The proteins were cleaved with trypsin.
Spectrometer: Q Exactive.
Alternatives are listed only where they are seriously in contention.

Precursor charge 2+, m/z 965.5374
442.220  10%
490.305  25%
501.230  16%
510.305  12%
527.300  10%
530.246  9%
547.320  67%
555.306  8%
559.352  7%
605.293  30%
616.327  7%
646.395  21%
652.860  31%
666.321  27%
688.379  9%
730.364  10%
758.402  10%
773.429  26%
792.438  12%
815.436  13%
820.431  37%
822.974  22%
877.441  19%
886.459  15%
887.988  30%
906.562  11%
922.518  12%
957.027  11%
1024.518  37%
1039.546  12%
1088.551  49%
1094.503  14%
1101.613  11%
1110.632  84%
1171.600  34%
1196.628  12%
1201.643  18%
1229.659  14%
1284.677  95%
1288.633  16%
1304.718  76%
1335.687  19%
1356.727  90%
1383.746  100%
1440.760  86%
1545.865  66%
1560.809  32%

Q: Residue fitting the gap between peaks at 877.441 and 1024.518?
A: Gap 147.077: phenylalanine (F), residue mass 147.068.

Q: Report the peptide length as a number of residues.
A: A total of 18 residues.

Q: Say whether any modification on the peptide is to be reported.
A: The answer is yes: carbamidomethylation on H8.

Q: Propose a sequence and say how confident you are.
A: GVEVGLAH(cam)GFFLVGPFVK (90%)

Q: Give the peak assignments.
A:
490.305	y4
527.300	y9^2
547.320	y5
555.306	b6
646.395	y6
652.860	y11^2
688.379	y12^2
773.429	y14^2
792.438	a8
820.431	b8
822.974	y15^2
877.441	b9
906.562	y8
957.027	precursor-NH3^2
1024.518	b10
1110.632	y10
1171.600	b11
1284.677	b12
1304.718	y11
1383.746	b13
1440.760	b14
1545.865	y14

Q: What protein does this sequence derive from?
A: Photosystem I reaction center subunit XI, chloroplastic (PSAL, Q9SUI4), residues 104 to 121.

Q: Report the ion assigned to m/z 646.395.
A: For m/z 646.395, the assignment is y6: the last 6 residues (VGPFVK), charge 1+.